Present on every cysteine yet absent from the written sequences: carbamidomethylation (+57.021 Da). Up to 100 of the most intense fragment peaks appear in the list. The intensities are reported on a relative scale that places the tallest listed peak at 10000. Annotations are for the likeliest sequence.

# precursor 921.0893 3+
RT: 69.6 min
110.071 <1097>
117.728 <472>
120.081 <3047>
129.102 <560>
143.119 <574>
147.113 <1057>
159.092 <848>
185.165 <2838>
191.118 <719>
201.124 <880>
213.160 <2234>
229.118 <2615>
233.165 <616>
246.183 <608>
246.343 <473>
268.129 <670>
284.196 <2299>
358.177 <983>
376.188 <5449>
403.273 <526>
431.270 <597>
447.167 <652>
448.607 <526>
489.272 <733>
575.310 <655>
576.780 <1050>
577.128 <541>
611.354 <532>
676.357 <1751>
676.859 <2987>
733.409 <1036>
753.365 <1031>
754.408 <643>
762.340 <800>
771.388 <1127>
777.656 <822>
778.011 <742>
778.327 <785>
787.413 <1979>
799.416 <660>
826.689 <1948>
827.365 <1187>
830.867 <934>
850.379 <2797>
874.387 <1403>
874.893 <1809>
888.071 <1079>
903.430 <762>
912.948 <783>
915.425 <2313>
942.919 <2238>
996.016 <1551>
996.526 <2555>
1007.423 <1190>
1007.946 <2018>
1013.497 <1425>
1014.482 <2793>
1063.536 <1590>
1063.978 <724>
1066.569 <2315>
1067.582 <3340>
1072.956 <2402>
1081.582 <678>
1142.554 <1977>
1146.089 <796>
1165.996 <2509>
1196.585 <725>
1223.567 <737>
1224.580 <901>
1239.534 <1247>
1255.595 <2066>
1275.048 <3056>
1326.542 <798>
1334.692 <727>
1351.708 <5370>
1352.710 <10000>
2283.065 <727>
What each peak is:
- 753.365: y6
- 762.340: y13++
- 830.867: y14++
- 942.919: y16++
- 1007.423: y17++
- 1072.956: y18++
- 1165.996: y19++
- 1239.534: y20++
- 826.689: y20+++
- 1275.048: y21++
- 213.160: b2
- 284.196: b3
- 431.270: b4
- 1014.482: b8
- 874.387: b14++
- 185.165: a2
- 403.273: a4
- 915.425: p-NH3+++
- 447.167: int. WME
- 110.071: imm(H)
- 120.081: imm(F)
- 159.092: imm(W)
- 874.893: b14++ iso1
Putative IDs:
1) VIAFWMEHSHDQEHGGFFTCLGR (confidence 99%)
Mods: only the fixed ones
Calculated mass: 2760.2326 Da
Share of listed intensity explained: 33%
Bonds covered: 11 of 22
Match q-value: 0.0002
Protein: N-acylglucosamine 2-epimerase (Renbp, P82343)
Protein's organism: Mus musculus
Neutral mass: 2760.246 Da
Order not shown by the fragments: V1-I2, D11-H14, G15-F17, F18-R23

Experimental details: Species of origin: Mus musculus. Recorded for this sample: material: primary myoblasts; genotype: floxed control (Tnf flox); time: 2 days differentiation; extract: cytoplasmic protein fraction. The digest was prepared with trypsin. The spectra come from Orbitrap Exploris 480, and fragmentation was by HCD.